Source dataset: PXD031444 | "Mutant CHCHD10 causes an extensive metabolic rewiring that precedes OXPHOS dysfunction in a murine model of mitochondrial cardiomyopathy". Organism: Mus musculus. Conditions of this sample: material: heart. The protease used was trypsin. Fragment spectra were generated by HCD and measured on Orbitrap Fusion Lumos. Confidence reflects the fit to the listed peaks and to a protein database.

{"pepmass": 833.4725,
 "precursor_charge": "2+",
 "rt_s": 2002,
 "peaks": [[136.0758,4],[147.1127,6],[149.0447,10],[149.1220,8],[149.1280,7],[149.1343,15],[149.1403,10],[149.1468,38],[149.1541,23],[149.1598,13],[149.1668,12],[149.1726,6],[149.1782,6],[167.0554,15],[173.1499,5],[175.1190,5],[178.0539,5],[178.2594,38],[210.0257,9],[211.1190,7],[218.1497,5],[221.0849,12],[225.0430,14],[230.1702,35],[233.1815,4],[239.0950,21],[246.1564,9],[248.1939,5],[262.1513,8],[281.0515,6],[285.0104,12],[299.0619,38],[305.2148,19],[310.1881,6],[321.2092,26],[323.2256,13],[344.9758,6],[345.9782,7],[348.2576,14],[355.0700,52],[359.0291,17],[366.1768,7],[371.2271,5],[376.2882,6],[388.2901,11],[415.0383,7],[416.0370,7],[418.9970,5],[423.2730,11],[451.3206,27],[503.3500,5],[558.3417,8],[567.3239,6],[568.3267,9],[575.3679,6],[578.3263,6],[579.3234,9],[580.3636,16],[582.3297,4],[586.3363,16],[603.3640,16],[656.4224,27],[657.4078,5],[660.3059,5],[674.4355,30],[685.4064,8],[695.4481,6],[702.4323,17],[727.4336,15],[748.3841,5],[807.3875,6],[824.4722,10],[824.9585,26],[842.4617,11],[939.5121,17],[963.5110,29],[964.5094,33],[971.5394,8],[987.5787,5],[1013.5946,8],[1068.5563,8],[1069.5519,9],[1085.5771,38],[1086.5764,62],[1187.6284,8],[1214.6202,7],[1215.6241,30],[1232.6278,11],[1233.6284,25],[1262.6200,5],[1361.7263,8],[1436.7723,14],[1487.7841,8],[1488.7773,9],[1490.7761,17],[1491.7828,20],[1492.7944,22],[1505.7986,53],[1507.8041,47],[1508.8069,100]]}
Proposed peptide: VYK(+304.21)EDFEK(+304.21)
Estimated probability: 95%
Modifications: a TMTpro tag on K3 and a TMTpro tag on K8
Formula: C65[13C]14H122N12[15N]4O22
Precursor error: +2.0 ppm
Explained intensity: 16%
Bond coverage: 5 of 7
Measured neutral mass: 1664.930 Da
Order not fixed by the main ion series: V1-K3
Assigned peaks: y1 at 451.32; y2 at 580.36; y3 at 727.43; y4 at 842.46; b3 at 695.45; b5 at 939.51; b6 at 1086.58; b7 at 1215.62; b6-NH3 at 1069.55; a7 at 1187.63; parent-NH3²⁺ at 824.96; imm(Y) at 136.08; intact tag at 305.21